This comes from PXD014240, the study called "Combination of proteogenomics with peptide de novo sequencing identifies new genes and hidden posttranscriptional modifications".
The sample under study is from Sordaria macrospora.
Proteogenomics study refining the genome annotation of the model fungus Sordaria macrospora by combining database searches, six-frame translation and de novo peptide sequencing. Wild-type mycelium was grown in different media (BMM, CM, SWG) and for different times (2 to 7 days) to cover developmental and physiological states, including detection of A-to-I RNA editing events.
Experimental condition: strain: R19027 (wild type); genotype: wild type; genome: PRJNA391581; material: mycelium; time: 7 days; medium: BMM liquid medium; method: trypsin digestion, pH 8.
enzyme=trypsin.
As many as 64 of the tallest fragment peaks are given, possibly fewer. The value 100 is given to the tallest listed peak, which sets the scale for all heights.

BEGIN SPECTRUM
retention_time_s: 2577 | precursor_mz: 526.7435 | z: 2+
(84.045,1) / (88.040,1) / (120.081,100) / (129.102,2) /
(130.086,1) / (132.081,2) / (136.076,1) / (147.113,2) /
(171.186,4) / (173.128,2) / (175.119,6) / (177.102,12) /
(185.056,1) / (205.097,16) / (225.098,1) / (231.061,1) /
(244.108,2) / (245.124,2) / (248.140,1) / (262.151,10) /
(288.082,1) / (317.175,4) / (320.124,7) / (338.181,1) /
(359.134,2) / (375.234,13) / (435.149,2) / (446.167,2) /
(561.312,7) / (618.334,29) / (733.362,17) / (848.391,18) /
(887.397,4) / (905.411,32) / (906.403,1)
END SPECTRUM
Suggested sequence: FGDDGWISR
Confidence: almost certain, 99%
Modified residues: none; Chemical formula: C47H65N13O15; Calculated monoisotopic mass: 1051.4723 Da; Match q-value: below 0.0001; Source protein: Importin N-terminal domain-containing protein (SMACR_03497, A0A8S8ZF36); Precursor neutral mass: 1051.472 Da
Matched peaks: imm F (120.081); y8 (905.411); y5 (618.334); y7 (848.391); y6 (733.362); b2 (205.097); y3 (375.234); a2 (177.102); y2 (262.151); b3 (320.124); y4 (561.312); y1 (175.119); y8-H2O (887.397); internal GW (244.108); internal DGW (359.134); b4 (435.149); y2-NH3 (245.124); imm D (88.040); internal DD (231.061); internal GDD (288.082)